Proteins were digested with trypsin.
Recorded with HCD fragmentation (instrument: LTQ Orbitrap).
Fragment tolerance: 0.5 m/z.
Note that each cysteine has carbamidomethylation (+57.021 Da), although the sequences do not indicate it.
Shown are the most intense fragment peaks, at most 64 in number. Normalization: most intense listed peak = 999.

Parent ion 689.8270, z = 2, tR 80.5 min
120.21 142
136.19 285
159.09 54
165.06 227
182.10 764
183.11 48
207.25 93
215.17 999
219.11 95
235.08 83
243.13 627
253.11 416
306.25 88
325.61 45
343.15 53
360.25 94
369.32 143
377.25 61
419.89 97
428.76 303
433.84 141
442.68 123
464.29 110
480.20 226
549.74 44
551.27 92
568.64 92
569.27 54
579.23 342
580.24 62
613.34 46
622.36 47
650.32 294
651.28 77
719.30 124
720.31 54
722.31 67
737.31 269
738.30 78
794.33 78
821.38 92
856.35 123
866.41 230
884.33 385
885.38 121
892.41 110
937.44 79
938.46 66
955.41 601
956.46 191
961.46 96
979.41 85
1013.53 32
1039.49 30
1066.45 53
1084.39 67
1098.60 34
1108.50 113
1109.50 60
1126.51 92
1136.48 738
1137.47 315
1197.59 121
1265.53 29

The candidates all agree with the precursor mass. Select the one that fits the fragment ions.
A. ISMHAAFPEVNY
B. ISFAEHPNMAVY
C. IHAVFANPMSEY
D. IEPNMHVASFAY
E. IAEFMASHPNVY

Option D: IEPNMHVASFAY. Per candidate, the matched b and y ions number 4 for A, 6 for B, 5 for C, 14 for D and 5 for E.

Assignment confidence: 0.99
Interpreted peaks: 215.17 is a2, 182.10 is y1, 1136.48 is y10, 243.13 is b2, 253.11 is y2, 1137.47 is y10 isotope, 136.19 is Imm-Y, 165.06 is y1-NH3, 120.21 is Imm-F, 1197.59 is b11, 1108.50 is b10-H2O, 892.41 is b8, 961.46 is b9-H2O, 821.38 is b7, 1126.51 is b10, 979.41 is b9, 235.08 is y2-H2O, 794.33 is y7, 722.31 is b6, 1098.60 is a10, 1039.49 is y9, 1265.53 is y11